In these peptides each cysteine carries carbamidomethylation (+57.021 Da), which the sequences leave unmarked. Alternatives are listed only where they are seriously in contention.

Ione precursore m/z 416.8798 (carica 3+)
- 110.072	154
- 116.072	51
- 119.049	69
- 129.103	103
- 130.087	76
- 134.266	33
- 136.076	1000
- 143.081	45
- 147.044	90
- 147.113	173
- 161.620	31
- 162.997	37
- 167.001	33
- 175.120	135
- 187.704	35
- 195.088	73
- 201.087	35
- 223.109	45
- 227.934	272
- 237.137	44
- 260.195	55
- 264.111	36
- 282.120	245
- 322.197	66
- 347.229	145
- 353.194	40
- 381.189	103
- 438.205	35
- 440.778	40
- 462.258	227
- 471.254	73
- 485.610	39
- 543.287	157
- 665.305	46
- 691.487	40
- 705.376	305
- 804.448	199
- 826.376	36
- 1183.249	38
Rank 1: YSGHVGSVN(+0.98)SIK [99%]
Molecular formula: C54H85N15O19
Precursor error: +2.4 ppm
Cleavages seen: 8 of 11
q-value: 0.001
From protein: WD repeat-containing protein 37 (Wdr37, A0AAX6TM51)
Position in protein: 195-206
Assignments:
- imm(H), 110.072
- y(1)-H2O, 129.103
- y(1)-NH3, 130.087
- imm(Y), 136.076
- y(1), 147.113
- internal GH, 195.088
- a(2), 223.109
- internal HV, 237.137
- y(2), 260.195
- internal SGH-H2O, 264.111
- internal SGH, 282.120
- y(3), 347.229
- y(7)++, 353.194
- internal SGHV, 381.189
- y(4), 462.258
- y(9)++, 471.254
- y(11)++, 543.287
- y(7), 705.376
- y(8), 804.448

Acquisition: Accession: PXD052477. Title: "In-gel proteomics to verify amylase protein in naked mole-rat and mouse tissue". Organisms in this study: Mus musculus and Heterocephalus glaber. The study asks how naked mole-rat hearts handle glycogen under anoxia and whether amylase protein is present in naked mole-rat and mouse organs. Heart, liver and brain homogenates from both species were separated by SDS-PAGE, and bands in the expected amylase size ranges were excised and analysed by proteomics to verify amylase. Conditions of this sample: extract: in-gel tryptic digest. Digestion enzyme: trypsin. Note that the data were acquired on Orbitrap Exploris 480 with HCD fragmentation.